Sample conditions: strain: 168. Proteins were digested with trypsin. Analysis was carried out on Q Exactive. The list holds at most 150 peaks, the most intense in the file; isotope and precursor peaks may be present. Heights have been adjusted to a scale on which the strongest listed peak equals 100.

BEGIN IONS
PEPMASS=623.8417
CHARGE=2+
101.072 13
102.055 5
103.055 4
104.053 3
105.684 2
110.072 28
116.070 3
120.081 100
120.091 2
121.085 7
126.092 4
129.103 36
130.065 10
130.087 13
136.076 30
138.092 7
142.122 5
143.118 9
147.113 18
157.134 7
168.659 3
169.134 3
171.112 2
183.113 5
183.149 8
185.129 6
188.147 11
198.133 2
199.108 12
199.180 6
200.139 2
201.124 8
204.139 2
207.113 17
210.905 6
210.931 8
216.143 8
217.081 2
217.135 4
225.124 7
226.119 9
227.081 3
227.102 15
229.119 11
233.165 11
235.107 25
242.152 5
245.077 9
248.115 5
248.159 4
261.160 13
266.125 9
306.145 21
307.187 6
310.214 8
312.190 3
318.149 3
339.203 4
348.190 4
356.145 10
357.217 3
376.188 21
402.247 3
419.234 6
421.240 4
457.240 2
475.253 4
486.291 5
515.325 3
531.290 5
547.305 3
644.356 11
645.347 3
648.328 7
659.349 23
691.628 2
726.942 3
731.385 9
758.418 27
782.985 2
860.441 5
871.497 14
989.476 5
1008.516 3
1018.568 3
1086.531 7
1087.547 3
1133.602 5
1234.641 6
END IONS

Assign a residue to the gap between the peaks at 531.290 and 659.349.
The residue mass of glutamine (Q) is 128.059, which matches the gap of 128.059.

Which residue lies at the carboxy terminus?
R = arginine.

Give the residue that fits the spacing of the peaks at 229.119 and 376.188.
The observed gap, 147.069, agrees with the residue mass of phenylalanine (F), 147.068.

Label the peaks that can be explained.
101.072 -> immonium Q; 102.055 -> immonium E; 120.081 -> immonium F; 121.085 -> immonium F+i; 201.124 -> a2; 229.119 -> b2; 348.190 -> a3; 376.188 -> b3; 402.247 -> y3; 475.253 -> int. DFLV; 531.290 -> y4; 659.349 -> y5; 758.418 -> y6; 871.497 -> y7; 1018.568 -> y8; 1133.602 -> y9

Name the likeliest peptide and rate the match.
* LDFLVQELNR	very high, 99%

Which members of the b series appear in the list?
b2 and b3.